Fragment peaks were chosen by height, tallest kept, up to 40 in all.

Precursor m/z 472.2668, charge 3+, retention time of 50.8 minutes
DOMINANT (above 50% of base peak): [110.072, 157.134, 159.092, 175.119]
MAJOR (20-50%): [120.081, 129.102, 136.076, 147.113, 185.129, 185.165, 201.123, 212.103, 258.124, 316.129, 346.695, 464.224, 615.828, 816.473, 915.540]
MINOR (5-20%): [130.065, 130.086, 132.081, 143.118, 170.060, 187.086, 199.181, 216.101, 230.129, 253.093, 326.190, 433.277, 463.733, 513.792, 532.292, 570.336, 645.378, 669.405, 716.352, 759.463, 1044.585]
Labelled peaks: 147.113 y1 +K; 433.277 y4 +SAK; 570.336 y5 +H; 669.405 y6 +V; 816.473 y7 +F; 915.540 y8 +V; 1044.585 y9 +E; 185.129 b2 +LA; 129.102 y1-H2O; 130.086 y1-NH3; 513.792 y9-H2O 2+; 157.134 a2; 230.129 AW-CO internal; 258.124 AW internal; 316.129 WE internal; 110.072 imm. H; 120.081 imm. F; 159.092 imm. W
Best hit: LAWEVFVHSAKK
Confidence: 99%
Could also be: n/a
Mods: none
Elemental formula: C68H103N17O16
Calculated mass: 1413.7769 Da
Bond coverage: 8 of 11
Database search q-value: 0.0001

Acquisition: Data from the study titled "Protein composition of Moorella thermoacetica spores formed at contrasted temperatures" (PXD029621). The sample was sourced from Moorella thermoacetica ATCC 39073. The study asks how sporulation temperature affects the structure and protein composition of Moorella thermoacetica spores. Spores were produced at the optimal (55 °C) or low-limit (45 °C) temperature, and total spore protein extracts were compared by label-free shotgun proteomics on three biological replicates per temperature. Spores lysed by bead beating, proteins given a short SDS-PAGE migration and in-gel trypsin digestion; nanoLC C18 75-min gradient on a Q Exactive Plus, data-dependent HCD, label-free spectral counting. The sample: strain: ATCC 39073; material: spores; treatment: sporulation at 55 °C; medium: meat liver agar; extract: total spore protein extract. Protease: trypsin. The fragmentation method was HCD, and the measurements were made on Exactive Plus.